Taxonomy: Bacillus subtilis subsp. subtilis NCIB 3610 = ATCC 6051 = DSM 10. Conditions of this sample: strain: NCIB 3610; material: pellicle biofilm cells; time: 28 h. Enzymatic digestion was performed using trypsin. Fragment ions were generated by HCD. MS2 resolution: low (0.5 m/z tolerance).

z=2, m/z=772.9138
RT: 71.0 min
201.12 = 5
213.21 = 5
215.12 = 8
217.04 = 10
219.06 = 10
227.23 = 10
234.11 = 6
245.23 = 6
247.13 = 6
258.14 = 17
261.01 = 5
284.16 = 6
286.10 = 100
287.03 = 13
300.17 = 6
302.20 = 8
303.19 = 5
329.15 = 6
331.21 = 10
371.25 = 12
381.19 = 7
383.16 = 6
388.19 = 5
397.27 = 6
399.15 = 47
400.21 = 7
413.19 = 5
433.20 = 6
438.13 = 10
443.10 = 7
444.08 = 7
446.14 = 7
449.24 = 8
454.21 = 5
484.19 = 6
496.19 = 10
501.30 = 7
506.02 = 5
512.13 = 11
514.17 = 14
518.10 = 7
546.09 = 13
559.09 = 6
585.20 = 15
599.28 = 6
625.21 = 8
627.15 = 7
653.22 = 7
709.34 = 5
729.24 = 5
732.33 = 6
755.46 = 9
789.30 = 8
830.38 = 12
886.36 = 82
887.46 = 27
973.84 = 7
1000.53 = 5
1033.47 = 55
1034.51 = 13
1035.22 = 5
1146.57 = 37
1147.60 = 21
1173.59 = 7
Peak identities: b3 at 286.10, y8 at 886.36, y9 at 1033.47, b4 at 399.15, y10 at 1146.57, y8+i at 887.46, y10+i at 1147.60, a3 at 258.14, y5 at 585.20, y9+i at 1034.51, a4 at 371.25, b5 at 512.13, y2-NH3 at 217.04, y4 at 438.13, y7 at 789.30, b4+i at 400.21, y2 at 234.11, y6 at 732.33, a5 at 484.19
Top hit: DGLIIFPGFFGFSK
Probability: 99%
Molecular formula: C78H109N15O18; Calculated monoisotopic mass: 1543.8075 Da; Intensity explained: 60%; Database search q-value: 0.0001; Protein match: Aspartokinase 3 (yclM, P94417); Location: 174-187; Protein's organism: Bacillus subtilis; Observed mass: 1543.813 Da; Order taken from the database: D1-L3, G11-F12, S13-K14